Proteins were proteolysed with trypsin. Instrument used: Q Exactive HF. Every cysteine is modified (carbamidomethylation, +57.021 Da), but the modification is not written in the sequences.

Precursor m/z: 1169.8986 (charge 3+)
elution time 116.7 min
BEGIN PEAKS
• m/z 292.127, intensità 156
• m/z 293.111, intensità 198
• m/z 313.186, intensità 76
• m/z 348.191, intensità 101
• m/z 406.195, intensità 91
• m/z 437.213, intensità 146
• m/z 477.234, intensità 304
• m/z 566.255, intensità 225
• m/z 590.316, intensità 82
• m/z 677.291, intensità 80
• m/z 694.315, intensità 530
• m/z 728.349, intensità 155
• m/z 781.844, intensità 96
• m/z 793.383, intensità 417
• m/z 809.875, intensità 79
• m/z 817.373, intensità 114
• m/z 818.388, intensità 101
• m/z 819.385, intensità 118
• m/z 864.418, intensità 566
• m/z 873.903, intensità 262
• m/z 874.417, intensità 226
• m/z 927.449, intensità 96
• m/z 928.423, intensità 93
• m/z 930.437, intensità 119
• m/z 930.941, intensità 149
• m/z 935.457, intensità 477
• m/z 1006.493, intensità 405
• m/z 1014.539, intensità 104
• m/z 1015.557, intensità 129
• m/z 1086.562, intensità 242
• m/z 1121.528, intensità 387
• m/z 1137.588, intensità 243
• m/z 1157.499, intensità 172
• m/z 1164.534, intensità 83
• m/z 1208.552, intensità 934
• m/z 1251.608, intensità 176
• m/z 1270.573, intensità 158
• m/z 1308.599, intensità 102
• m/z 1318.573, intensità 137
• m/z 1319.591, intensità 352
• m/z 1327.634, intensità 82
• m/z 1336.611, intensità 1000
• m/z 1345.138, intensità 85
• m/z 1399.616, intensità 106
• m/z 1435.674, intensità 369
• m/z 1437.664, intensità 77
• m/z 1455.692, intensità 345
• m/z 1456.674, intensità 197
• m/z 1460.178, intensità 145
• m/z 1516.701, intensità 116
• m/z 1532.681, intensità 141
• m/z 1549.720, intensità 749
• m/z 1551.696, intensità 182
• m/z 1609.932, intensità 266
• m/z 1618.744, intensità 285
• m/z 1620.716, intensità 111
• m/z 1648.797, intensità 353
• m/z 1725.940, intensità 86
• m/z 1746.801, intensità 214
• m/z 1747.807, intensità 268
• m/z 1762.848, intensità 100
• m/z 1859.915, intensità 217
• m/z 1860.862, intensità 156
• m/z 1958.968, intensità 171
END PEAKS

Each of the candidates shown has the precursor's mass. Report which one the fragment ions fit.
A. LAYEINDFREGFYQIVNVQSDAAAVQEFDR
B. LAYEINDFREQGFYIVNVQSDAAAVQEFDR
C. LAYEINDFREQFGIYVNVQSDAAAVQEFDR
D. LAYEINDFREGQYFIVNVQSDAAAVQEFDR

The answer is A. Matching the b and y ions to the spectrum gives 29 for A, 25 for B, 23 for C and 26 for D.

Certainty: high
Annotated peaks: int. YQ = 292.127; int. YE = 293.111; int. VNV = 313.186; b3 = 348.191; int. YEI = 406.195; y3 = 437.213; b4 = 477.234; y4 = 566.255; b5 = 590.316; y5-NH3 = 677.291; y5 = 694.315; b12++ = 728.349; y6 = 793.383; b13++ = 809.875; b7 = 819.385; y7 = 864.418; b14++ = 873.903; b15++ = 930.437; b15++ isotope = 930.941; y8 = 935.457; y9 = 1006.493; y10 = 1121.528; y11 = 1208.552; b10 = 1251.608; b11 = 1308.599; y12-NH3 = 1319.591; y12 = 1336.611; y23++ = 1345.138; y13 = 1435.674; b12-H2O = 1437.664; b12 = 1455.692; y14-NH3 = 1532.681; y14 = 1549.720; b13 = 1618.744; y15 = 1648.797; b14 = 1746.801; b14 isotope = 1747.807; b15 = 1859.915; b16 = 1958.968